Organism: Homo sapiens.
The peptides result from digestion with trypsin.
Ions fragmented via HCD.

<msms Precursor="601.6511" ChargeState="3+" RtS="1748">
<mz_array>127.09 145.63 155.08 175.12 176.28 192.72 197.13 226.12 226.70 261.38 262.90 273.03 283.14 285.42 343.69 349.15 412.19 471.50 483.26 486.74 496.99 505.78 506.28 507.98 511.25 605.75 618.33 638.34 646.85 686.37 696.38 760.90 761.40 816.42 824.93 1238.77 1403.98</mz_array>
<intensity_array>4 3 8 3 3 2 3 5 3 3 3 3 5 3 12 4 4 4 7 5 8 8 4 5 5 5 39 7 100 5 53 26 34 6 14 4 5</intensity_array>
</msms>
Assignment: GPQEVGPQGPAVPSGGGRR [probable]
Molecular formula: C75H123N27O25
Calculated monoisotopic mass: 1801.9183 Da
Error: +7.3 ppm
Explained intensity: 84%
Backbone bonds with an ion: 8 of 18
Protein match: Chromosome transmission fidelity protein 18 homolog (CHTF18, Q8WVB6)
Location: 456-474
Protein's organism: Homo sapiens
Observed mass: 1801.931 Da
Residues whose order the peaks leave open: G1-P2, P7-Q8, G9-V12, P13-R18
Ion assignments: [(175.12, "y1"), (686.37, "y7"), (343.69, "y7++"), (505.78, "y11++"), (618.33, "y13++"), (646.85, "y14++"), (696.38, "y15++"), (760.90, "y16++"), (824.93, "y17++"), (155.08, "b2"), (283.14, "b3"), (412.19, "b4"), (511.25, "b5"), (638.34, "y14-NH3++"), (816.42, "y17-NH3++"), (127.09, "a2"), (483.26, "a5"), (197.13, "internal VP"), (226.12, "internal PQ"), (761.40, "y16++ 13C")]